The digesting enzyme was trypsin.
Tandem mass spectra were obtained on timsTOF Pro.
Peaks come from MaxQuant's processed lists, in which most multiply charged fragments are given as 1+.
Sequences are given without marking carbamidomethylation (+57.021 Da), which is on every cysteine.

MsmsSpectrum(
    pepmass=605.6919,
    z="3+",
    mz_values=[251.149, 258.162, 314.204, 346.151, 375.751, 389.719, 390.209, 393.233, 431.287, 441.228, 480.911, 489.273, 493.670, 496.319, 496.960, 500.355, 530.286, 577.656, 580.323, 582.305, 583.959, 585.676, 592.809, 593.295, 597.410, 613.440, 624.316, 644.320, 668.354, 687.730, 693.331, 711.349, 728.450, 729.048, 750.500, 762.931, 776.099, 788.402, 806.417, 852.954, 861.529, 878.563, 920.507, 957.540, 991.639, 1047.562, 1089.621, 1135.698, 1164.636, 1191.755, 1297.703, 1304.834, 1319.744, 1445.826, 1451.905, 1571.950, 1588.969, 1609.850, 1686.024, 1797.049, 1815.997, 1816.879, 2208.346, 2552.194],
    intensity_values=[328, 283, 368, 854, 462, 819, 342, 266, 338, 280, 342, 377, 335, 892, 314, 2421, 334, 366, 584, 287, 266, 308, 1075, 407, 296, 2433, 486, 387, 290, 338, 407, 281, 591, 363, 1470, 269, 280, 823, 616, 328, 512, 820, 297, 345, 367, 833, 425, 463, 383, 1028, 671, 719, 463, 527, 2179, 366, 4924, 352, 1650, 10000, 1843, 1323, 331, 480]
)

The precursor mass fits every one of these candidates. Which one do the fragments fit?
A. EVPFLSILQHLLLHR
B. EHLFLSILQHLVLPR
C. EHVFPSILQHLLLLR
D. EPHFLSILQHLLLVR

The answer is D.

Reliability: secure
Peaks accounted for:
mz,ion
251.149,int(HL)
346.151,b_3-H2O
375.751,y_6(2+)
496.319,y_8(2+)
500.355,y_4
582.305,int(PHFLS)
592.809,b_10-H2O(2+)
613.440,y_5
624.316,b_5
693.331,b_6-H2O
711.349,b_6
750.500,y_6
762.931,b_13-NH3(2+)
806.417,b_7-H2O
861.529,y_7-NH3
878.563,y_7
991.639,y_8
1047.562,b_9-H2O
1191.755,y_10
1297.703,b_11-H2O
1304.834,y_11
1451.905,y_12
1571.950,y_13-NH3
1588.969,y_13
1686.024,y_14